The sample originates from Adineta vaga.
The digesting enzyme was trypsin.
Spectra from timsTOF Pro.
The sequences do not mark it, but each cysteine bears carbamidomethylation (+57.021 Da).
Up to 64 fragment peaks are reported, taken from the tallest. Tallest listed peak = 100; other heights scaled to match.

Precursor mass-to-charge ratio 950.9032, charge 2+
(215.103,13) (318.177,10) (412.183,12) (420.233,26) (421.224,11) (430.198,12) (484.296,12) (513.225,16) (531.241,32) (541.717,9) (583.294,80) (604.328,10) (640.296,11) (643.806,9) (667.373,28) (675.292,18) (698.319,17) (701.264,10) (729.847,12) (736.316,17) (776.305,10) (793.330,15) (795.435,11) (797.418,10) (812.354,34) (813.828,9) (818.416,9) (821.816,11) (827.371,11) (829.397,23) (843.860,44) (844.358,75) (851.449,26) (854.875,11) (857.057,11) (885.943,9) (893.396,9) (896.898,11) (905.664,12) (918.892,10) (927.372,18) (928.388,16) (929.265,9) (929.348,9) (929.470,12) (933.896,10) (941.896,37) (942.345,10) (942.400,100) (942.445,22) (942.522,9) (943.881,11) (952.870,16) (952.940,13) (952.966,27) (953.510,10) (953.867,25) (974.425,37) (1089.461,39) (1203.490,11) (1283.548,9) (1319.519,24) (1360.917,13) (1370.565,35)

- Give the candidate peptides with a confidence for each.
  - DVTNTSGHDFEDYCLK (secure, 99%)

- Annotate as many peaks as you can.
  942.400,prec-NH3++
583.294,y4
844.358,y14++ isotope
843.860,y14++
1089.461,y8
974.425,y7
941.896,prec-H2O++
1370.565,y11
812.354,b8
531.241,b5
420.233,y3
675.292,b7
927.372,b9
698.319,y5
736.316,y12++
513.225,b5-H2O
793.330,y13++
215.103,b2
412.183,b4-H2O
430.198,b4
827.371,y6
1203.490,b11
893.396,y15++
1283.548,y10

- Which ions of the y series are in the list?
  y3, y4, y5, y6, y7, y8, y10, y11, y12, y13, y14 and y15.

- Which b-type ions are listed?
  b2, b4, b5, b7, b8, b9 and b11.

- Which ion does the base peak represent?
  Identity of m/z 942.400: prec-NH3++ - the whole peptide after loss of ammonia.

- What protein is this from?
  RNA helicase (XAT740_LOCUS57654, A0A816FSI2, Adineta ricciae), residues 64 to 79; the same sequence is also encoded elsewhere (other genes: 12).